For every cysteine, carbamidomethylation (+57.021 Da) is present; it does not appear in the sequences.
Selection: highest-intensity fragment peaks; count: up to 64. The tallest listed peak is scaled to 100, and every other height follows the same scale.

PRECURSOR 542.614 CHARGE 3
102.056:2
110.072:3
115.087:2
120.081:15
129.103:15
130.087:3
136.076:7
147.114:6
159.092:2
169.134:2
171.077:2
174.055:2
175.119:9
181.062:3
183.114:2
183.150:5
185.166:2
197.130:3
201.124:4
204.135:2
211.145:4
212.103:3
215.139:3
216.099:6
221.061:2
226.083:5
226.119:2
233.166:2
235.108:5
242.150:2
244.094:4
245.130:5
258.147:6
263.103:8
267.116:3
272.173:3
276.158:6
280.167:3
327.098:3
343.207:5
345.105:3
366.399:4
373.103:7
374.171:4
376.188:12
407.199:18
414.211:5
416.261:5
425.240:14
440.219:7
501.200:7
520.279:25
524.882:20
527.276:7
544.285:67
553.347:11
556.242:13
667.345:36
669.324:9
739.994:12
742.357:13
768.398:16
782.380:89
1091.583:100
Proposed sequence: NEYKPLVDFLMEK, probability 0.99
Protein: FACT complex subunit SSRP1 (BN1205_073240, B6KBU5)
Species: Toxoplasma gondii
Peak assignments: 102.056: Imm-E; 120.081: Imm-F; 129.103: y1-H2O; 130.087: y1-NH3; 136.076: Imm-Y; 147.114: y1; 183.150: internal PL-CO; 211.145: internal PL; 216.099: a2; 226.083: b2-H2O; 235.108: internal DF-CO; 244.094: b2; 258.147: y2-H2O; 263.103: internal DF; 276.158: y2; 376.188: internal DFL; 407.199: y3; 425.240: internal PLVD; 520.279: y4; 667.345: y5; 782.380: y6; 1091.583: y9

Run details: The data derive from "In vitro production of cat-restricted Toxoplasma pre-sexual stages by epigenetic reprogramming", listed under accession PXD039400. Species in the dataset: Homo sapiens and Toxoplasma gondii RH. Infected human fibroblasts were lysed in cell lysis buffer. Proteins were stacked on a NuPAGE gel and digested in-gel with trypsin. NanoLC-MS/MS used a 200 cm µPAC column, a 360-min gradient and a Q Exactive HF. The sample: strain: RH AP2XII-1 mAID / AP2XI-2 mAID; material: infected human foreskin fibroblast cells; genotype: AP2XII-1 and AP2XI-2 conditional double knockdown (auxin-inducible degron); treatment: indole-3-acetic acid (AP2 depletion); time: 48 h; medium: DMEM with 10% fetal bovine serum. Proteins were subjected to digestion with trypsin. The experiment used Q Exactive HF as its mass spectrometer.